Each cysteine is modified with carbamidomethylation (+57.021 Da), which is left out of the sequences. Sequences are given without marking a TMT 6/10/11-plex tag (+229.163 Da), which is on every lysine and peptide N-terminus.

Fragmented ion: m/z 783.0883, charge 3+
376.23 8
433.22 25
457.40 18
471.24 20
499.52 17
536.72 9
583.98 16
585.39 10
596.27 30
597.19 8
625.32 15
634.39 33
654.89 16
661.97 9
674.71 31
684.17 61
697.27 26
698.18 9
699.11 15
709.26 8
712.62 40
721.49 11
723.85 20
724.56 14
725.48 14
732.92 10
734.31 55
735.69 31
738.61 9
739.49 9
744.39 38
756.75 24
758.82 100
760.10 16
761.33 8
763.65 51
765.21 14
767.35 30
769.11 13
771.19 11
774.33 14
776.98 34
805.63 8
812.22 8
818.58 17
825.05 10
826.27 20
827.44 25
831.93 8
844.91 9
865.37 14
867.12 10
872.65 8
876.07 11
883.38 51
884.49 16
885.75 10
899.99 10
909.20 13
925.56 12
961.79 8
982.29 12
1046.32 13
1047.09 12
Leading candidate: LRPLS(ph)YPQTVGETYGK
Estimated confidence: probable
Also possible: LRPLSYPQT(ph)VGETYGK - outside chance
Modified residues: phosphorylation on S5
Elemental formula: C98[13C]8H170N23[15N]2O32P
Backbone bonds with an ion: 7 of 15
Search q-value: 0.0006
Protein's organism: Homo sapiens
Stretches of unproven order: L1-Y6, P7-T9, T13-Y14
Explained peaks (top candidate): b10-H3PO4^2 = 684.17 | y6 = 883.38 | b11-H3PO4^2 = 712.62 | b9-H3PO4^2 = 634.39 | y3 or b3 = 596.27 | y4 = 697.27 | b13-H3PO4^2 or y13-H3PO4^2 = 827.44 | y2 = 433.22 | a2 or b6-H3PO4^2 = 471.24 | y5 = 826.27 | b8-H3PO4^2 = 583.98 | y10^2 = 654.89 | y6 iso1 = 884.49 | y6-H2O = 865.37 | b14-H3PO4^2 = 909.20 | y7 = 982.29 | b10^2 = 732.92 | y4 iso1 = 698.18 | y1 = 376.23

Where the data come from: The sample comes from Homo sapiens. Sample conditions: strain: HEK293T; material: cells; extract: phosphopeptide enrichment (Fe-NTA); fraction: 1. Proteins were digested with trypsin. The instrument was Orbitrap Fusion Lumos, and the fragmentation method was CID. MS2 resolution: low (0.5 m/z tolerance).